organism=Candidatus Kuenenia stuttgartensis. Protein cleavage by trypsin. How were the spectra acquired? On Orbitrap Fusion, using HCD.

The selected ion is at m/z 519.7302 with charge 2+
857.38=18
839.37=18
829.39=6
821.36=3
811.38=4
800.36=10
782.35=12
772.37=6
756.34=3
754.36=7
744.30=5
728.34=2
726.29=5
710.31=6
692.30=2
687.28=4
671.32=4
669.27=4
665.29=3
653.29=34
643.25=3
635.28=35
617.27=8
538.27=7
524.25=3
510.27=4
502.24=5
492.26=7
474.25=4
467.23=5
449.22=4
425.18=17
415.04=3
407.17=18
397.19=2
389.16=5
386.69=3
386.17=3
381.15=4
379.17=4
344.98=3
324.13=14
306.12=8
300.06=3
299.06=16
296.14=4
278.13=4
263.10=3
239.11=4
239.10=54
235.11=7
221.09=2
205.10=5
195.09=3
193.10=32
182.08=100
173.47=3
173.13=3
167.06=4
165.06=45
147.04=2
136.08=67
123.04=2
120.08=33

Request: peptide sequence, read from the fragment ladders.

The neutral mass of the precursor (m/z 519.7302, 2+) is 1037.446 Da.

Reading the y ions from the C-terminus, with water plus a proton (19.018) as the start:
y1 182.08: +163.06 = Y
y2 239.10: +57.02 = G
y3 386.17: +147.07 = F
From the final y ion to the whole peptide (MH+): 652.28 = an open gap

b-ion ladder, read starting at the N-terminus, from a single proton (1.007):
b(n) 324.13: +323.12 = tentatively H + W, order unknown
b(n) 425.18: +101.05 = T
b(n) 538.27: +113.09 = L/I
b(n) 653.29: +115.02 = D
b(n) 800.36: +147.07 = F
b(n) 857.38: +57.02 = G
From the last b ion up to MH+ less water: 163.06 = Y

What the steps support is [323.12]TLDFGY; they leave the rest open. Each L may be isoleucine.

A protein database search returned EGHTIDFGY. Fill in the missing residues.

Gap 323.12 -> EGH (323.123)
Its calculated mass is 1037.445 Da, and the precursor gives 1037.446.

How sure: 99%
Fragment matches: imm F = 120.08, imm Y = 136.08, y(1) = 182.08, internal-GH = 195.09, internal-FG = 205.10, y(2)-H2O = 221.09, internal-DF-CO = 235.11, y(2) = 239.10, internal-HT = 239.11, internal-DF = 263.10, a(3) = 296.14, b(3)-H2O = 306.12, b(3) = 324.13, y(3) = 386.17, a(4) = 397.19, b(4)-H2O = 407.17, b(4) = 425.18, internal-HTID = 467.23, a(5) = 510.27, b(5) = 538.27, b(6)-H2O = 635.28, b(6) = 653.29, a(7) = 772.37, b(7)-H2O = 782.35, b(7) = 800.36, a(8) = 829.39, b(8)-H2O = 839.37, b(8) = 857.38